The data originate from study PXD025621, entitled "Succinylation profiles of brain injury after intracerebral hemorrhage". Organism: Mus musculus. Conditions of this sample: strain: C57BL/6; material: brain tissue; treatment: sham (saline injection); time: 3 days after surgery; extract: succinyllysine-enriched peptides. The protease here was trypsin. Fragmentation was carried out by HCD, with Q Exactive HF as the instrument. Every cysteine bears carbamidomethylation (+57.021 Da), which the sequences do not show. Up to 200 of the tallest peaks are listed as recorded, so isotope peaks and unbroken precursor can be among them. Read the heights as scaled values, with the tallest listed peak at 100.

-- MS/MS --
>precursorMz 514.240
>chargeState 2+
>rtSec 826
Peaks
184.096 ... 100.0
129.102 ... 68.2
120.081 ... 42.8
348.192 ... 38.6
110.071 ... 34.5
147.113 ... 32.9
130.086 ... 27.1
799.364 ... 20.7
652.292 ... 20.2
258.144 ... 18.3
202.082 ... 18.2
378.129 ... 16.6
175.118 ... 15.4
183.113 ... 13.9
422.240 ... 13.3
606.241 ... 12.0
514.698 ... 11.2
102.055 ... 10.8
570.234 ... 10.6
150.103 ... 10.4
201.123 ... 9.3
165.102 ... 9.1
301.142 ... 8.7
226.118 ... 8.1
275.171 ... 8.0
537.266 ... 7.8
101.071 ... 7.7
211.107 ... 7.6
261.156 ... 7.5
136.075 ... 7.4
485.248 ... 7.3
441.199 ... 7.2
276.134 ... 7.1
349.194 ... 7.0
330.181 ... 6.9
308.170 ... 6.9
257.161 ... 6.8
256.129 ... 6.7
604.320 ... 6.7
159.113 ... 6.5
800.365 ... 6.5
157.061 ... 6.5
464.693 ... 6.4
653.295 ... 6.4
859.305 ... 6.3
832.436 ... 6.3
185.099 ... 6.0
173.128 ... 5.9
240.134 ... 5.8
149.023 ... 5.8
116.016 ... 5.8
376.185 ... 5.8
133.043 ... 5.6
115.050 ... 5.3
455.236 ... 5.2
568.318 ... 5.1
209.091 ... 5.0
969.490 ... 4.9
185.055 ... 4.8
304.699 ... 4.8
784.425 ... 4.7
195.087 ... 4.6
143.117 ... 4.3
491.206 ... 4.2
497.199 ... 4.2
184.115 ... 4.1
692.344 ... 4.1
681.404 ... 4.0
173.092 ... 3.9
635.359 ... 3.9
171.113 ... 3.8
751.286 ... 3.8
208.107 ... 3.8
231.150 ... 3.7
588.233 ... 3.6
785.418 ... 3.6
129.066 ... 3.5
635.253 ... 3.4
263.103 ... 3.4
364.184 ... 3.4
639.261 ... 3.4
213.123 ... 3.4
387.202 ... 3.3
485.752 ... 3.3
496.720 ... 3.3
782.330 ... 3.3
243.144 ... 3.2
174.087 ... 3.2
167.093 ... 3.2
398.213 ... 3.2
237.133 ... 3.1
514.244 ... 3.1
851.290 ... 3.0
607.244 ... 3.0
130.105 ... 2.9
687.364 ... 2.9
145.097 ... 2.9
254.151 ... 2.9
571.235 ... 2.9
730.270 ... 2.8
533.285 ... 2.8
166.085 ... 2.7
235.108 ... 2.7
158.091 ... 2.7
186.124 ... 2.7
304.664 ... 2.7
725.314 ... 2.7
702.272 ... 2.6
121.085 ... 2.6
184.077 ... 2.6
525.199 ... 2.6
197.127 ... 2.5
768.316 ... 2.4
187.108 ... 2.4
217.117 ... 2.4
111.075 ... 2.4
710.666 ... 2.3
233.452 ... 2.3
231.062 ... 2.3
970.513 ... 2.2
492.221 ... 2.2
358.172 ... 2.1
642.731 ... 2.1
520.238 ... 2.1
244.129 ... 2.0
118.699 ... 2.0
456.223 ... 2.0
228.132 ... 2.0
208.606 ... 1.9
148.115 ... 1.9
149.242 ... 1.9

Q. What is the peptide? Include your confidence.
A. K[+100.0160]FDDFQK - 99%

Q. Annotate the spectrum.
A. {"101.071": "imm Q", "120.081": "imm F", "121.085": "imm F M+1", "129.102": "y1-H2O", "130.086": "y1-NH3", "130.105": "y1-H2O M+1", "147.113": "y1", "148.115": "y1 M+1", "201.123": "a1", "257.161": "y2-H2O", "258.144": "y2-NH3", "275.171": "y2", "348.192": "a2", "349.194": "a2 M+1", "358.172": "b2-H2O", "376.185": "b2", "378.129": "int. FDD", "422.240": "y3", "520.238": "y4-NH3", "525.199": "int. FDDF", "537.266": "y4", "588.233": "b4-H2O", "606.241": "b4", "607.244": "b4 M+1", "652.292": "y5", "653.295": "y5 M+1", "782.330": "y6-NH3", "799.364": "y6", "800.365": "y6 M+1"}

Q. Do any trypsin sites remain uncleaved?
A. No, none.